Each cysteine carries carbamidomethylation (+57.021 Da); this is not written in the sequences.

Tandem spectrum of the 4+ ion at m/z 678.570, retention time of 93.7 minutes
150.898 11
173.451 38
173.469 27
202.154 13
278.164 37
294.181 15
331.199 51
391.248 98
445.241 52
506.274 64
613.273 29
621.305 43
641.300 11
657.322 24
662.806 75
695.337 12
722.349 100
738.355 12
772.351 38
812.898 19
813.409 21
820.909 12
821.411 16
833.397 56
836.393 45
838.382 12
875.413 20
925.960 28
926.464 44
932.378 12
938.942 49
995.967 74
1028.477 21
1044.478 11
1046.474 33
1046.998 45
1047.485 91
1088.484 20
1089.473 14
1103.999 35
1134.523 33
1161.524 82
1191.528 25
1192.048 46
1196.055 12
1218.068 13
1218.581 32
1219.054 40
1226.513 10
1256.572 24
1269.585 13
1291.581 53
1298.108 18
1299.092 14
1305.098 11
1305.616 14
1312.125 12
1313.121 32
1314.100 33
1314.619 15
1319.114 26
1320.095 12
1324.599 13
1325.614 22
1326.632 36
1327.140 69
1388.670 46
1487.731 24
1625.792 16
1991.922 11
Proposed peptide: ALENDPDCRHVIPMNPNTDDLFK 0.99
Modified residues: only the fixed ones; Molecular formula: C115H179N33O39S2; Backbone bonds with an ion: 18 of 22; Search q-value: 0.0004; Organism: Mus musculus
Fragment ions: 202.154 [c2], 278.164 [z2], 294.181 [y2], 331.199 [c3], 391.248 [z3], 445.241 [c4], 506.274 [z4], 613.273 [c10^2], 621.305 [z5], 657.322 [c6], 662.806 [c11^2], 722.349 [z6], 772.351 [c7], 812.898 [z14^2], 833.397 [c14^2], 836.393 [z7], 875.413 [z22^3], 932.378 [c8], 938.942 [c16^2], 995.967 [c17^2], 1028.477 [z17^2], 1046.474 [c18^2], 1047.485 [z9], 1088.484 [c9], 1103.999 [c19^2], 1134.523 [z19^2], 1161.524 [c20^2], 1191.528 [z20^2], 1218.068 [c21^2], 1291.581 [c22^2], 1324.599 [c11], 1388.670 [z12], 1487.731 [z13], 1625.792 [z14+H]

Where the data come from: Species sampled: Mus musculus. Experimental condition: run type: fraction series; strain: C57BL/6; material: cerebellum; extract: synaptosome fraction; treatment: DSSO cross-linking; fraction: SCX fraction 17. Protease used: trypsin. The instrument in this experiment was LTQ Orbitrap Elite; ions were fragmented by ETD.